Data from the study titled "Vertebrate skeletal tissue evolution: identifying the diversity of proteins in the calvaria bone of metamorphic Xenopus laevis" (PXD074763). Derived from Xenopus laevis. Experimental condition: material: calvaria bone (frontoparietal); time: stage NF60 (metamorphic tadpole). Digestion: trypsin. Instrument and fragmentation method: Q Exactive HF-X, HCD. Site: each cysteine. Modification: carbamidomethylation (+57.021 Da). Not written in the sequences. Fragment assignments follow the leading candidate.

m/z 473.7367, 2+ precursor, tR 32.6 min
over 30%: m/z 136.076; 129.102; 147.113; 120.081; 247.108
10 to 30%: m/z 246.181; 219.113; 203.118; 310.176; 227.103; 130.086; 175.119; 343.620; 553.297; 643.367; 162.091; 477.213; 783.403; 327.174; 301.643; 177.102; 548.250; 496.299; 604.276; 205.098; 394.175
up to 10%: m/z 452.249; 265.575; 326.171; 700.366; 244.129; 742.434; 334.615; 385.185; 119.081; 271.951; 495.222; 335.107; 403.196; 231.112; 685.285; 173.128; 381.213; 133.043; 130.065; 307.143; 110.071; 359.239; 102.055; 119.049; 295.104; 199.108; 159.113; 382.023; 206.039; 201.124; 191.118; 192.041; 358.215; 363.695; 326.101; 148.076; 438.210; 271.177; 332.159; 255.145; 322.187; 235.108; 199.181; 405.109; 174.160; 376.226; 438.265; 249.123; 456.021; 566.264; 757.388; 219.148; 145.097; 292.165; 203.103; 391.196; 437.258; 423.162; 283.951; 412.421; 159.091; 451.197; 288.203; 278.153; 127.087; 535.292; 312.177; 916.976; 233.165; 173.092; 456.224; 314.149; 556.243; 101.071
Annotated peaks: 120.081: immonium F, 129.102: y1-H2O, 130.086: y1-NH3, 136.076: immonium Y, 147.113: y1, 162.091: a1, 219.113: a2, 244.129: TAA internal, 247.108: b2, 292.165: y2-H2O, 310.176: y2, 381.213: y3, 391.196: FTAA internal, 394.175: b3, 452.249: y4, 477.213: b4-H2O, 495.222: b4, 535.292: y5-H2O, 548.250: b5-H2O, 553.297: y5, 566.264: b5, 700.366: y6, 757.388: y7
Putative IDs:
* [+26.0157]-YGFTAAYK (prob. 90%)
Theoretical neutral mass: 945.4596 Da | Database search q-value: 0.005